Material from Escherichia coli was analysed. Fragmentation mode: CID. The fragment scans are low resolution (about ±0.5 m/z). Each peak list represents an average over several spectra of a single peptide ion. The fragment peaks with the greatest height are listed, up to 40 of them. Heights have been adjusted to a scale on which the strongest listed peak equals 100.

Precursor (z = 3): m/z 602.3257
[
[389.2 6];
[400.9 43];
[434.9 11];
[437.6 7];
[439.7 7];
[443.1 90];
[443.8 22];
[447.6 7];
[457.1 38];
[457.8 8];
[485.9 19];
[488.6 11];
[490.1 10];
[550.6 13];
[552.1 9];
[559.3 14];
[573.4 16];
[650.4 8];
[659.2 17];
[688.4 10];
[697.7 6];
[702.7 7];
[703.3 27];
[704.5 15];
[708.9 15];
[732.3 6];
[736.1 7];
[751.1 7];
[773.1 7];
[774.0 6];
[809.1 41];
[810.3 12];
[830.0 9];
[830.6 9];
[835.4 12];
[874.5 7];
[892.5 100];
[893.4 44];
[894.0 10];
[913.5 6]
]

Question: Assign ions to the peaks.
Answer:
892.5	y8
893.4	y8 M+1
400.9	b7²⁺
809.1	y14²⁺
457.1	b8²⁺
703.3	b6
485.9	b9²⁺
659.2	b12²⁺
573.4	y15³⁺
708.9	b13²⁺
559.3	b10²⁺
835.4	y7
688.4	y6
830.0	b15²⁺
552.1	y10²⁺
650.4	b12-H2O²⁺
874.5	y8-H2O
913.5	b8
389.2	y3

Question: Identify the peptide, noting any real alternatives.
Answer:
* STFRPNPIGM(ox)SLVELK (confident, 99%)